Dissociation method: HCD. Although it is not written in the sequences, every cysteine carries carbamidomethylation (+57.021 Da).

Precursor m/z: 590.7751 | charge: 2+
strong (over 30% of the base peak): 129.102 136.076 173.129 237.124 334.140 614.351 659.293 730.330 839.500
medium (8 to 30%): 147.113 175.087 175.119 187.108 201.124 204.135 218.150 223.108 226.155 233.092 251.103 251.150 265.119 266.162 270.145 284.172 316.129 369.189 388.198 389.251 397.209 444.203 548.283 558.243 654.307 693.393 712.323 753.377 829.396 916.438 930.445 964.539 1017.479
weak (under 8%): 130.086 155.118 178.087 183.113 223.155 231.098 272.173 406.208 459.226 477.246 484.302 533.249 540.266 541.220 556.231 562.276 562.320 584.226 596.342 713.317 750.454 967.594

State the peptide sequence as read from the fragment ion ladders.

Precursor m/z = 590.7751, charge = 2+, neutral mass = 1179.536 Da.

We read the y series from the C-terminus, starting from water plus a proton (19.018):
y1 147.113: +128.095 = K
y2 284.172: +137.059 = H
y3 444.203: +160.031 = C(+57.02)
y4 558.243: +114.040 = N
y5 659.293: +101.050 = T
y6 730.330: +71.037 = A
y7 829.396: +99.066 = V
y8 930.445: +101.049 = T
y9 1017.479: +87.034 = S
From the end of the y ladder to the whole peptide (MH+): 163.06 = Y

YSTVATNCHK matches; calculated mass 1179.534 Da.

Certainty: high, 99%
Matched peaks:
* 129.102 = y(1)-H2O
* 130.086 = y(1)-NH3
* 136.076 = imm Y
* 147.113 = y(1)
* 173.129 = internal TV-CO
* 183.113 = internal TV-H2O
* 201.124 = internal TV
* 223.108 = a(2)
* 233.092 = b(2)-H2O
* 251.103 = b(2)
* 266.162 = y(2)-H2O
* 284.172 = y(2)
* 334.140 = b(3)-H2O
* 444.203 = y(3)
* 541.220 = y(4)-NH3
* 558.243 = y(4)
* 659.293 = y(5)
* 712.323 = y(6)-H2O
* 730.330 = y(6)
* 829.396 = y(7)
* 930.445 = y(8)
* 1017.479 = y(9)